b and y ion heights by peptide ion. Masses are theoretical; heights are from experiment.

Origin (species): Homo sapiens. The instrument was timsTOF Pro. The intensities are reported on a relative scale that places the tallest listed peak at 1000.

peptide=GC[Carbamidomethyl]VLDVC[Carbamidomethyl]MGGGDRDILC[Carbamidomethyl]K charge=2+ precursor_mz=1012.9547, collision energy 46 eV
x=307.143; I=433; annotation=y2
x=317.128; I=642; annotation=b3
x=430.212; I=383; annotation=b4
x=533.312; I=567; annotation=y4
x=545.239; I=542; annotation=b5
x=644.307; I=500; annotation=b6
x=648.339; I=683; annotation=y5
x=804.338; I=658; annotation=b7
x=804.440; I=1000; annotation=y6
x=919.467; I=492; annotation=y7
x=935.378; I=667; annotation=b8
x=976.488; I=392; annotation=y8
x=1033.510; I=642; annotation=y9
x=1090.531; I=600; annotation=y10
x=1221.470; I=192; annotation=b12
x=1221.571; I=333; annotation=y11
x=1381.602; I=492; annotation=y12
x=1480.671; I=658; annotation=y13

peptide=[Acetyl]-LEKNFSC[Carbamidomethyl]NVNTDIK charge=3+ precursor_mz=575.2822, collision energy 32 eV
x=413.239; I=219; annotation=b3
x=476.271; I=484; annotation=y4
x=482.232; I=288; annotation=y8²⁺
x=518.232; I=539; annotation=b8²⁺
x=525.748; I=534; annotation=y9²⁺
x=527.282; I=479; annotation=b4
x=590.314; I=1000; annotation=y5
x=656.304; I=247; annotation=y11²⁺
x=689.383; I=562; annotation=y6
x=761.383; I=571; annotation=b6

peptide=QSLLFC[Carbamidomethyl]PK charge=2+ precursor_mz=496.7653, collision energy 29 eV
x=329.182; I=461; annotation=b3
x=404.196; I=1000; annotation=y3
x=551.265; I=430; annotation=y4
x=664.349; I=337; annotation=y5
x=777.433; I=244; annotation=y6
x=864.465; I=43; annotation=y7

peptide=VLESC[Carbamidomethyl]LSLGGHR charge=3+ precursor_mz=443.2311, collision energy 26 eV
x=312.178; I=333; annotation=y2
x=426.221; I=609; annotation=y4
x=450.229; I=1000; annotation=y8²⁺
x=493.745; I=529; annotation=y9²⁺
x=539.305; I=586; annotation=y5
x=558.267; I=592; annotation=y10²⁺
x=589.265; I=489; annotation=b5
x=626.337; I=868; annotation=y6
x=739.421; I=460; annotation=y7
x=899.452; I=362; annotation=y8
x=986.484; I=253; annotation=y9

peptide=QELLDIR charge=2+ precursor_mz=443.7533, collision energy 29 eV
x=288.203; I=635; annotation=y2
x=403.230; I=610; annotation=y3
x=516.314; I=792; annotation=y4
x=599.304; I=1000; annotation=b5
x=629.398; I=604; annotation=y5